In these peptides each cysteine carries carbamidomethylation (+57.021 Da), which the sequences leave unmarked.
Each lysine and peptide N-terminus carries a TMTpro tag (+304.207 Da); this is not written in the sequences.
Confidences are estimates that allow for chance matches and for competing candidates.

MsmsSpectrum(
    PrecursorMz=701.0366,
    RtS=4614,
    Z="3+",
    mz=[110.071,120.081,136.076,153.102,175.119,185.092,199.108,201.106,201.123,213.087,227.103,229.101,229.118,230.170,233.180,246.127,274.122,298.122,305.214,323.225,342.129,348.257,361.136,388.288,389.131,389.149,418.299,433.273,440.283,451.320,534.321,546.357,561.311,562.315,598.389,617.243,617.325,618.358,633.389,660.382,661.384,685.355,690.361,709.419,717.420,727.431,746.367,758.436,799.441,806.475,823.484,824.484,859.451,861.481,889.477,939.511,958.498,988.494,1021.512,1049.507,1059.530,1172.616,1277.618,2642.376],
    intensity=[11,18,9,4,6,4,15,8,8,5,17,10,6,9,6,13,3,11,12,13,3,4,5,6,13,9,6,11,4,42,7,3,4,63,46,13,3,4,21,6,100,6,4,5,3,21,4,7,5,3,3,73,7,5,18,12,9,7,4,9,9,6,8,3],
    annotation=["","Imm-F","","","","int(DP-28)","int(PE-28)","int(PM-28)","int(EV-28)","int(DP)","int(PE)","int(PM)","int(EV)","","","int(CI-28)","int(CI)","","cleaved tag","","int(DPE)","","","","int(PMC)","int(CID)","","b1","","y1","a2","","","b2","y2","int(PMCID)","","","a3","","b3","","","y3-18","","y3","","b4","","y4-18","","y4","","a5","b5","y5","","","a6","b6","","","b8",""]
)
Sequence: QEVPMCIDPEFK
Match confidence: near certain
Other possibilities: n/a
Mods: only the fixed ones
Molecular formula: C81[13C]14H151N17[15N]4O27S2
Calculated mass: 2100.0881 Da
Precursor error: -0.1 ppm
Matched intensity: 77%
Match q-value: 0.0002

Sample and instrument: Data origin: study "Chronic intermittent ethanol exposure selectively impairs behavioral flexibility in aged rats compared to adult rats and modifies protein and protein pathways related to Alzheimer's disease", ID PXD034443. The sample was prepared from Rattus norvegicus. Sample details: material: hippocampus; time: aged (70 weeks old at start); tmt mix: ethanol gavage and water gavage rats; fraction: 20. The digestion used trypsin. Spectra from Q Exactive HF.